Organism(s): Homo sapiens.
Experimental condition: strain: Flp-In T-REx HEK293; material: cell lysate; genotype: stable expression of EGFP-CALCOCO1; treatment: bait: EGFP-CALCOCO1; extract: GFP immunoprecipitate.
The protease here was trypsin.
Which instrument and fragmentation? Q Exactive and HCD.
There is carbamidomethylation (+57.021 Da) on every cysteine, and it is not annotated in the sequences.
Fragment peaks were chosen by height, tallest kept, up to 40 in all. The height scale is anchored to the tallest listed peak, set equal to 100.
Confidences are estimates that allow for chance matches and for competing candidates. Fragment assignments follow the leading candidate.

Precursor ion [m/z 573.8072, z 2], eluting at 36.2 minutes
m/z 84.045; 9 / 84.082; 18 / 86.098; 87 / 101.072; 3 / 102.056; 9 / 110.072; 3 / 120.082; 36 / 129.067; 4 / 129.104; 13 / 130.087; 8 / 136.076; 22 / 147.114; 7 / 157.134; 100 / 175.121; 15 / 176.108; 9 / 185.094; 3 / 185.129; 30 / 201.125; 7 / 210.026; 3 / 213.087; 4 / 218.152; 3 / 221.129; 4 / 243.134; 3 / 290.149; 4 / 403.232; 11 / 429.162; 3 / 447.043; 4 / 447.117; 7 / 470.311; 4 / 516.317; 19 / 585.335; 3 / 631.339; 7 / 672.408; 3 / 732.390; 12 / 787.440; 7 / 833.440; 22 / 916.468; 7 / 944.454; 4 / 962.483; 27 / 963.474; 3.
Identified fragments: 84.045 is imm(E-18), 86.098 is imm(L/I), 102.056 is imm(E), 157.134 is a(2), 175.121 is y(1), 185.129 is b(2), 243.134 is IE internal, 290.149 is y(2), 403.232 is y(3), 516.317 is y(4), 631.339 is y(5), 732.390 is y(6), 833.440 is y(7), 962.483 is y(8)
Top candidate: AIETTDIIS(+27.99)R
Estimated confidence: strong
Modifications: formylation on S9
Monoisotopic mass: 1145.5928 Da
Cleavages seen: 8 of 9
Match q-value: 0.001
Measured neutral mass: 1145.600 Da
Residues whose order the peaks leave open: A1-I2